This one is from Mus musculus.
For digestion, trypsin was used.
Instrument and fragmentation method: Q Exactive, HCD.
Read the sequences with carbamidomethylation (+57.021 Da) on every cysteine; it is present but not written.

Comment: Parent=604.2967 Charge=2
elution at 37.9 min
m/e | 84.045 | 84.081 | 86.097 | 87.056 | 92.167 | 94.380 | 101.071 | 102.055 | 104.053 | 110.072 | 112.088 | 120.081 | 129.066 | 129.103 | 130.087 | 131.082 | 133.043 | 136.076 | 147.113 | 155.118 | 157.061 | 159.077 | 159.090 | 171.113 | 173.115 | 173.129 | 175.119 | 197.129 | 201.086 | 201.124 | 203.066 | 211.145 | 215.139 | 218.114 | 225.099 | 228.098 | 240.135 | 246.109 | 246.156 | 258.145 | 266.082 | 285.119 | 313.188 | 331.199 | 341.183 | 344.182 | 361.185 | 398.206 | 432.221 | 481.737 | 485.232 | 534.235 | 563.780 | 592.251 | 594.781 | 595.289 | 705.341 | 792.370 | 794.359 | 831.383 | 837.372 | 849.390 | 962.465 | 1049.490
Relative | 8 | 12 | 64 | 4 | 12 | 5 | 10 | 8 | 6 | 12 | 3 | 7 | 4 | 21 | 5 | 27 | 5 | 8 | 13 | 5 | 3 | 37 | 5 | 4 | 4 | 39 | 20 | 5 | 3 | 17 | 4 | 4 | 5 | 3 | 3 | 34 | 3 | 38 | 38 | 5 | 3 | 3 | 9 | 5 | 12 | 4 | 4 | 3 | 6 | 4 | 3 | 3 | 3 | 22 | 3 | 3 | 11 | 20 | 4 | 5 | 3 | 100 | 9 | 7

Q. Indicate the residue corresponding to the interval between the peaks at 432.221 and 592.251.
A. Observed 160.030, residue mass 160.031, matched to cysteine (C) with carbamidomethylation.

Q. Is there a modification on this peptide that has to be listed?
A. Modifications to report: none.

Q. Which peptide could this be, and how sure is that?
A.
* SASIGSLCADAR	almost certain

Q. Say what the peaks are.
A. y1 at 175.119, y2 at 246.156, y3 at 361.185, y4 at 432.221, y5 at 592.251, y6 at 705.341, y7 at 792.370, y8 at 849.390, y9 at 962.465, y9^2 at 481.737, b2 at 159.077, b3 at 246.109, y8-18 at 831.383, b3-18 at 228.098, b4-18 at 341.183, b5-18 at 398.206, b6-18 at 485.232, a2 at 131.082, a3 at 218.114, precursor-18^2 at 595.289, IG internal at 171.113, SI-28 internal at 173.129, SI internal at 201.124, SIG-18 internal at 240.135, SIG internal at 258.145, immonium L/I at 86.097, immonium R-17 at 112.088, immonium C(cam) at 133.043